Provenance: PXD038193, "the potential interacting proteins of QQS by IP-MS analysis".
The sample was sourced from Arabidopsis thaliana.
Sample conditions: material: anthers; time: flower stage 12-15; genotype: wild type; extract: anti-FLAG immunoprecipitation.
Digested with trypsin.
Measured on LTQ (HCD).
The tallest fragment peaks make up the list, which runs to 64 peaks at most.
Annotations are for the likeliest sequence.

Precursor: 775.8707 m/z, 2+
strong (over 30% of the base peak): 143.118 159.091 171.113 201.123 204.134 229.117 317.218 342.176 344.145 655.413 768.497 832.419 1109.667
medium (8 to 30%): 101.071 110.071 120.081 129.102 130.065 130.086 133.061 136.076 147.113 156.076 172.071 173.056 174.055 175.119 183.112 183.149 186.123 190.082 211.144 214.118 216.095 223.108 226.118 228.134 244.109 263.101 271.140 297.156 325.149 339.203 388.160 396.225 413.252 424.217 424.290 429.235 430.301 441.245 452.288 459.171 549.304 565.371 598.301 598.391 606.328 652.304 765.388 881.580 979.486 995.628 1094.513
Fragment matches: b3 344.15 | y8 832.42 | a2 201.12 | b2 229.12 | F immonium 120.08 | y10 1094.51 | y6 606.33 | y1 147.11 | y9 979.49 | y1-H2O 129.10 | internal-DDID 459.17 | y5 549.30 | y1-NH3 130.09
What it could be:
- LDDIDFPEGPFGTK (98%)
PTMs: none
Chemical formula: C71H103N15O24
Mass error: -2.1 ppm
Intensity explained: 28%
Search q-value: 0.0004
Probably mixed in: AVGNVNNIIGPALIGK (2+), giving b2 171.11 | y2 204.13 | b3 228.13 | y3 317.22 | b4 342.18 | y4 430.30 | b5 441.25 | y6 598.39 | y7 655.41 | y8 768.50 | y9 881.58 | y10 995.63 | y11 1109.67